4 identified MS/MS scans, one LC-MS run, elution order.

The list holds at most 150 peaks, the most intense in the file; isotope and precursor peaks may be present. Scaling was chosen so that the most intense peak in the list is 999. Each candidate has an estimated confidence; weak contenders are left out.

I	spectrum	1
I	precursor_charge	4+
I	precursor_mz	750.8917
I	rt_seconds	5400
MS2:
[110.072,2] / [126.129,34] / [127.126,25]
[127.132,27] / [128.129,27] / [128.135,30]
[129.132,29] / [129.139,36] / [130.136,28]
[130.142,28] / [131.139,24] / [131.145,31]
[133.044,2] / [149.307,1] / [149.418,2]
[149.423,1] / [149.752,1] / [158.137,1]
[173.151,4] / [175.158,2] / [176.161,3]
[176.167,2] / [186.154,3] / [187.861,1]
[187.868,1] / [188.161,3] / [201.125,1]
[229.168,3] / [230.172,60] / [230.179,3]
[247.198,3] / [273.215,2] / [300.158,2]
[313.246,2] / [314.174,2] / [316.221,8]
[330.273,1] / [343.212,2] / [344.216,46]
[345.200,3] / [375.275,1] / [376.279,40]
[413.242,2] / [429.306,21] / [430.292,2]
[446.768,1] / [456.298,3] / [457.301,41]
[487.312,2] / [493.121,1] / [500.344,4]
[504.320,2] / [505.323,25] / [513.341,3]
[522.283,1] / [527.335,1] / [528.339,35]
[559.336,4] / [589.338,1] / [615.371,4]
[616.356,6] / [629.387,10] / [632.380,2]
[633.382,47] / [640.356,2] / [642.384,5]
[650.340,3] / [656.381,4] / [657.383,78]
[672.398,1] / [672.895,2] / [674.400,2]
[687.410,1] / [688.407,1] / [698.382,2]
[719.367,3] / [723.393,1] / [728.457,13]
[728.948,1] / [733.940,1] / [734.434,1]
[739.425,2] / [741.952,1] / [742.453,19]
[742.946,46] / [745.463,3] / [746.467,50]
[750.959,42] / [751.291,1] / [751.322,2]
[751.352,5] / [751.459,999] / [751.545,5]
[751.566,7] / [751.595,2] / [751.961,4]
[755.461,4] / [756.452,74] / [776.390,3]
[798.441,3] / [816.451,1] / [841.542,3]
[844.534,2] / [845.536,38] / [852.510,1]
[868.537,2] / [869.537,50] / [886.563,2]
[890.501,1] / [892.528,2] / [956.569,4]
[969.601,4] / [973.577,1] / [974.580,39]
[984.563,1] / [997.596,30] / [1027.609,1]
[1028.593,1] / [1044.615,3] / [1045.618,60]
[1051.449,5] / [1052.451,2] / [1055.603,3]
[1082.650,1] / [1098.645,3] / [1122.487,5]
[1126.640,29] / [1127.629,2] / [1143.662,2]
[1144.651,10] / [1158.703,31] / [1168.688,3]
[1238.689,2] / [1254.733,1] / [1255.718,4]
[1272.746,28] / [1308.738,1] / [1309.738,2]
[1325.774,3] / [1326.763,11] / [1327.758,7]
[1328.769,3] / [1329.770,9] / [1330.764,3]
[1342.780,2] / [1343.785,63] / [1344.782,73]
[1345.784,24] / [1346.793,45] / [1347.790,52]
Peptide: [+229.1629]-SIEC[+57.0215]GC[+57.0215]DAVAISISTSDIHIEHK[+229.1629]
Certainty: probable, 90%
Fragment matches:
mz,ion
376.28,y1
513.34,y2
642.38,y3
755.46,y4
892.53,y5
446.77,y5^2
698.38,y10^2
798.44,y12^2
890.50,y14^2
430.29,b2
559.34,b3
719.37,b4
776.39,b5
1051.45,b7
1122.49,b8
110.07,H immonium
133.04,C(cam) immonium
230.17,tag ion
126.13,reporter ion
127.13,reporter ion
127.13,reporter ion
128.13,reporter ion
128.14,reporter ion
129.13,reporter ion
129.14,reporter ion
130.14,reporter ion
130.14,reporter ion
131.14,reporter ion
131.15,reporter ion
1052.45,b7 M+1
Likely interfering peptide: [+229.1629]-NLAEVIQEK[+229.1629]/2 at m/z 751.46, with b2 457.30, y2 505.32, b3 528.34, y3 633.38, b4 657.38, y4 746.47, b5 756.45, y5 845.54, b6 869.54, y6 974.58, b7 997.60, y7 1045.62, b8 1126.64, y8 1158.70

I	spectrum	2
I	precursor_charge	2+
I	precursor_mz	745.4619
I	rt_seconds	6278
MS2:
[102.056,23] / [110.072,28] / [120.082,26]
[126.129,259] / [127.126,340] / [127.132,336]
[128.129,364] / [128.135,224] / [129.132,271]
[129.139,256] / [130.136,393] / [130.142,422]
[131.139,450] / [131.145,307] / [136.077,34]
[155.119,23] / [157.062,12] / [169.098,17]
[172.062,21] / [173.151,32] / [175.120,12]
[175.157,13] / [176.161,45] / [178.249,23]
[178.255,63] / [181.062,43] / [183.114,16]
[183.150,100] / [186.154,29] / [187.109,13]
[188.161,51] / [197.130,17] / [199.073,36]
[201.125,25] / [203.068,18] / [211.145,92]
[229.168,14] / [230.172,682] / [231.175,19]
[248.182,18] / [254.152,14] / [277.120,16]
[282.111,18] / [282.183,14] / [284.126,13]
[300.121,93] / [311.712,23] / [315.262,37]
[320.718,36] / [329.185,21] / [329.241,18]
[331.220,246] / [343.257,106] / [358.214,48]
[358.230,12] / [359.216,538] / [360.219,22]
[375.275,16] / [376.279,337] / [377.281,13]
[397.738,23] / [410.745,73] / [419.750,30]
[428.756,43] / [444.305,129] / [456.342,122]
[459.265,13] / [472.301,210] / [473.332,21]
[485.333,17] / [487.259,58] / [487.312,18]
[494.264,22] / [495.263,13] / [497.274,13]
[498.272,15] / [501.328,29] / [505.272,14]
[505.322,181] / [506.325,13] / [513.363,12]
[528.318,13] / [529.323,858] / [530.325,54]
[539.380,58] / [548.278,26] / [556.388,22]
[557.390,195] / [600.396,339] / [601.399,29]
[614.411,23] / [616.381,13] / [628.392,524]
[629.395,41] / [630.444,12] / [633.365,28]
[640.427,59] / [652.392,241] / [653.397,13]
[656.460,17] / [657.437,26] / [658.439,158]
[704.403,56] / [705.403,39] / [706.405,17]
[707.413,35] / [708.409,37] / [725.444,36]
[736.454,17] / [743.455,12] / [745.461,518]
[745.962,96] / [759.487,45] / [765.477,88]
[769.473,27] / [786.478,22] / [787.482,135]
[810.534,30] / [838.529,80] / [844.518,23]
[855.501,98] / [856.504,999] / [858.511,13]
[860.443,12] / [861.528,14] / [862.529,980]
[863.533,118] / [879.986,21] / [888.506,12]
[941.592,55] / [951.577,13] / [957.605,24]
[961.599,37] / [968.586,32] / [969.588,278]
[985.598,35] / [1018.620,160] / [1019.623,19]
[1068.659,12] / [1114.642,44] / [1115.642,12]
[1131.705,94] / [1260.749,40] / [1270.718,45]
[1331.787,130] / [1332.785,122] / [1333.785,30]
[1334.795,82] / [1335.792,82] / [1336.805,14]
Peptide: [+229.1629]-EIGVPLFEK[+229.1629]
Certainty: confident, 99%
Fragment matches:
mz,ion
376.28,y1
505.32,y2
652.39,y3
765.48,y4
862.53,y5
961.60,y6
1018.62,y7
1131.71,y8
359.22,b1
472.30,b2
529.32,b3
628.39,b4
725.44,b5
838.53,b6
985.60,b7
1114.64,b8
487.31,y2-18
844.52,y5-18
331.22,a1
444.31,a2
501.33,a3
600.40,a4
810.53,a6
957.61,a7
736.45,precursor-18^2
745.46,precursor^2
183.15,int PL-28
197.13,int VP
211.15,int PL
254.15,int GVP
277.12,int FE
358.21,int PLF
487.26,int PLFE
102.06,E immonium
120.08,F immonium
230.17,tag ion
126.13,reporter ion
127.13,reporter ion
127.13,reporter ion
128.13,reporter ion
128.14,reporter ion
129.13,reporter ion
129.14,reporter ion
130.14,reporter ion
130.14,reporter ion
131.14,reporter ion
131.15,reporter ion
231.18,tag ion M+1
360.22,b1 M+1
377.28,y1 M+1
506.33,y2 M+1
530.33,b3 M+1
601.40,a4 M+1
629.40,b4 M+1
653.40,y3 M+1
745.96,precursor^2 M+1
863.53,y5 M+1
1019.62,y7 M+1
1115.64,b8 M+1

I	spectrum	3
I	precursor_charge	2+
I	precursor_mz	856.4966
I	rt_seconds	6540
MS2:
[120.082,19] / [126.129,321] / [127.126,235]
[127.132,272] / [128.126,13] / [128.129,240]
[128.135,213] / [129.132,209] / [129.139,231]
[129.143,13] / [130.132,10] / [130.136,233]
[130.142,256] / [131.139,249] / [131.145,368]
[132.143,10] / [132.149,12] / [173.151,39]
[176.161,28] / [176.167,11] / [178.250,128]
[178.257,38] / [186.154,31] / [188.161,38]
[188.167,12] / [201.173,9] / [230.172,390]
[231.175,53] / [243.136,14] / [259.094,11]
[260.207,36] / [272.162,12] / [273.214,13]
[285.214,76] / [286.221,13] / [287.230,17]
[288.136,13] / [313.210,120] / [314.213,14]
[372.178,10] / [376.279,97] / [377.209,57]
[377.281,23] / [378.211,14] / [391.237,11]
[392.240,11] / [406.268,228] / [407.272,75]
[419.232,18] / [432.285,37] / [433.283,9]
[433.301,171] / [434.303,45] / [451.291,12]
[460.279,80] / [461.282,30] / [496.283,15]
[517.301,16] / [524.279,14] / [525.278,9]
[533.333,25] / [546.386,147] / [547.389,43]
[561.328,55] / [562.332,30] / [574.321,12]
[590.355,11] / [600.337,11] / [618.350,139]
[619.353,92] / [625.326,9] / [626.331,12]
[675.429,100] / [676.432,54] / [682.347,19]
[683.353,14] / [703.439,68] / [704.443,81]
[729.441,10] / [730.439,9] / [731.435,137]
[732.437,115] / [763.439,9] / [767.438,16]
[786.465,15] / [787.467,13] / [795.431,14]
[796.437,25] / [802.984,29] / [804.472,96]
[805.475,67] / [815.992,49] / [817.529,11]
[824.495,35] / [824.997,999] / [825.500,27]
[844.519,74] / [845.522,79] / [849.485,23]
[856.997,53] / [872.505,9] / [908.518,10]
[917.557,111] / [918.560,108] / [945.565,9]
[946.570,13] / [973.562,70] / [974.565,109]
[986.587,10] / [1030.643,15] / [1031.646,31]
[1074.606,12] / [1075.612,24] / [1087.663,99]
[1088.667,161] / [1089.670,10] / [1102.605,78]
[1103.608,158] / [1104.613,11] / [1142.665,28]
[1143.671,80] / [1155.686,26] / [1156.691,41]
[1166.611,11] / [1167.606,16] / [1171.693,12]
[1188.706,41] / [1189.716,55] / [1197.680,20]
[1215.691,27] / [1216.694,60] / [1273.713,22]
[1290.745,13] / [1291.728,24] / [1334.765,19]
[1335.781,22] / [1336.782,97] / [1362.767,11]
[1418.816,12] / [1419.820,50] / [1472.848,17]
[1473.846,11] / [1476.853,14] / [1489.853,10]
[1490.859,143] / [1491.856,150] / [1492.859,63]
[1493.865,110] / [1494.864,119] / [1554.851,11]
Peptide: [+229.1629]-M[+15.9949]FTGIIEELGK[+229.1629]
Certainty: confident, 99%
Fragment matches:
mz,ion
376.28,y1
433.30,y2
546.39,y3
675.43,y4
804.47,y5
917.56,y6
1030.64,y7
1087.66,y8
1188.71,y9
1335.78,y10
377.21,b1
524.28,b2
625.33,b3
682.35,b4
795.43,b5
908.52,b6
1166.61,b8
786.47,y5-18
1171.69,y9-17
460.28,b2-64
561.33,b3-64
618.35,b4-64
731.44,b5-64
844.52,b6-64
973.56,b7-64
1102.61,b8-64
1215.69,b9-64
496.28,a2
767.44,a5
824.50,precursor-64^2
120.08,F immonium
230.17,tag ion
126.13,reporter ion
127.13,reporter ion
127.13,reporter ion
128.13,reporter ion
128.13,reporter ion
128.14,reporter ion
129.13,reporter ion
129.14,reporter ion
129.14,reporter ion
130.13,reporter ion
130.14,reporter ion
130.14,reporter ion
131.14,reporter ion
131.15,reporter ion
132.14,reporter ion M+1
132.15,reporter ion M+1
231.18,tag ion M+1
377.28,y1 M+1
378.21,b1 M+1
434.30,y2 M+1
461.28,b2-64 M+1
525.28,b2 M+1
547.39,y3 M+1
562.33,b3-64 M+1
619.35,b4-64 M+1
676.43,y4 M+1
683.35,b4 M+1
732.44,b5-64 M+1
787.47,y5-18 M+1
805.48,y5 M+1
845.52,b6-64 M+1
918.56,y6 M+1
1167.61,b8 M+1
1189.72,y9 M+1

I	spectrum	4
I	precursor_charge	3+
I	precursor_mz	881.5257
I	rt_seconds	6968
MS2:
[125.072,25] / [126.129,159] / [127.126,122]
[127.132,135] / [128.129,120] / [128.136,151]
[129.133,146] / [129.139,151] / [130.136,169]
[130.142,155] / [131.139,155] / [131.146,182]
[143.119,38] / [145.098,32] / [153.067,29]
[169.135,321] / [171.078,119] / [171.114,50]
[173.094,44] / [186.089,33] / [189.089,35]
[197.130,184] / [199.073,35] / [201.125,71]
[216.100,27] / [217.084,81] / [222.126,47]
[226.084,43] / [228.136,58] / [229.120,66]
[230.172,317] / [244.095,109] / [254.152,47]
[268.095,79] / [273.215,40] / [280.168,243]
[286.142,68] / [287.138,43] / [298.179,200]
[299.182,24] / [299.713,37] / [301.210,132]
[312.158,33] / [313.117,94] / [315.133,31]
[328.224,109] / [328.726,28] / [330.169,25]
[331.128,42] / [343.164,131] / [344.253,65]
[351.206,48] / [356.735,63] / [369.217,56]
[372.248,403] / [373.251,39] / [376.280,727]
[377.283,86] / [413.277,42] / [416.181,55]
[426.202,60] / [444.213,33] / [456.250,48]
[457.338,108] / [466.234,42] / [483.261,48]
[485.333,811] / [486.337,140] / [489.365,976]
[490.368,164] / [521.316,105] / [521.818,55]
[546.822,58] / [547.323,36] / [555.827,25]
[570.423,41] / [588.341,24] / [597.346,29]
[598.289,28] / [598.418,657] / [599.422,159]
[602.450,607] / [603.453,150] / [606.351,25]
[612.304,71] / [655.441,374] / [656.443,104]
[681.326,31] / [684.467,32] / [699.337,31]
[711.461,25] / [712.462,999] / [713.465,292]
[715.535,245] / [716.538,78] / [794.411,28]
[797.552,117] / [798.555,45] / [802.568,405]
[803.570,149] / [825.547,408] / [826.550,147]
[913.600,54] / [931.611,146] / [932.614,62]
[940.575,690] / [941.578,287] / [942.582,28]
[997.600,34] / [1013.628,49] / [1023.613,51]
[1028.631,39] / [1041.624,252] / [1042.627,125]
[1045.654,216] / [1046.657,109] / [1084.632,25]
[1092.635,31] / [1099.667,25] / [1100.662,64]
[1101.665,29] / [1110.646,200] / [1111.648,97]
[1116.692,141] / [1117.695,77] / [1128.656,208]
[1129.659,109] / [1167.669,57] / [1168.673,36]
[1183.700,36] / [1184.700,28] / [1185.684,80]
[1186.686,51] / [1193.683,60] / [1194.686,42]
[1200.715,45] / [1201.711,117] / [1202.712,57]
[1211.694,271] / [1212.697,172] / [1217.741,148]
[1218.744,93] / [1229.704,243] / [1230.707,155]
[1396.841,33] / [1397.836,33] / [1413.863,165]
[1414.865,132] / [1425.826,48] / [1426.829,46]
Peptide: [+229.1629]-AAILGGLDTSTPVTANESLILK[+229.1629]
Certainty: confident, 99%
Fragment matches:
mz,ion
376.28,y1
489.37,y2
602.45,y3
715.54,y4
802.57,y5
931.61,y6
1045.65,y7
1116.69,y8
1217.74,y9
1413.86,y11
301.21,b1
372.25,b2
485.33,b3
598.42,b4
655.44,b5
712.46,b6
825.55,b7
940.58,b8
1041.62,b9
1128.66,b10
1229.70,b11
1425.83,b13
913.60,y6-18
1028.63,y7-17
1099.67,y8-17
1200.72,y9-17
1396.84,y11-17
1023.61,b9-18
1110.65,b10-18
1211.69,b11-18
273.22,a1
344.25,a2
457.34,a3
570.42,a4
684.47,a6
797.55,a7
1013.63,a9
1100.66,a10
1201.71,a11
1397.84,a13
143.12,int LG-28
145.10,int TA-28
169.14,int PV-28
171.08,int TS-18
171.11,int LG
173.09,int TA
186.09,int AN
189.09,int TS
197.13,int PV
199.07,int DT-18
201.13,int VT
216.10,int NE-28
217.08,int DT
226.08,int NE-18
228.14,int LGG
229.12,int LD
244.10,int NE
280.17,int TPV-18
286.14,int GLD
287.14,int TAN
298.18,int TPV
312.16,int LDT-18
313.12,int NES-18
315.13,int ANE
330.17,int LDT
331.13,int NES
343.16,int GGLD
369.22,int PVTA
416.18,int TANE
444.21,int NESL
483.26,int PVTAN
612.30,int PVTANE
230.17,tag ion
126.13,reporter ion
127.13,reporter ion
127.13,reporter ion
128.13,reporter ion
128.14,reporter ion
129.13,reporter ion
129.14,reporter ion
130.14,reporter ion
130.14,reporter ion
131.14,reporter ion
131.15,reporter ion
299.18,int TPV M+1
373.25,b2 M+1
377.28,y1 M+1
486.34,b3 M+1
490.37,y2 M+1
599.42,b4 M+1
603.45,y3 M+1
656.44,b5 M+1
713.47,b6 M+1
716.54,y4 M+1
798.56,a7 M+1
803.57,y5 M+1
826.55,b7 M+1
932.61,y6 M+1
941.58,b8 M+1
942.58,b8 M+2
1042.63,b9 M+1
1046.66,y7 M+1
1101.67,a10 M+1
1111.65,b10-18 M+1
1117.70,y8 M+1
1129.66,b10 M+1
1202.71,a11 M+1
1212.70,b11-18 M+1
1218.74,y9 M+1
1230.71,b11 M+1
1414.87,y11 M+1
1426.83,b13 M+1

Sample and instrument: The sample is from Desulfitobacterium hafniense DCB-2. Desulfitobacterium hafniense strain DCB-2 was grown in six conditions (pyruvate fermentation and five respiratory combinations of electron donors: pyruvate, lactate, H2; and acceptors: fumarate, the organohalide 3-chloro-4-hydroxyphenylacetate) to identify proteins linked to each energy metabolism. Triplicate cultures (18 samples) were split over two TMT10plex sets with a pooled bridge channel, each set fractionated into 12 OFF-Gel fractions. Sample conditions: strain: DCB-2; material: cells; extract: OFF-Gel peptide fraction; fraction: 02. Digest: trypsin. Spectra were recorded on Orbitrap Fusion Lumos using HCD fragmentation.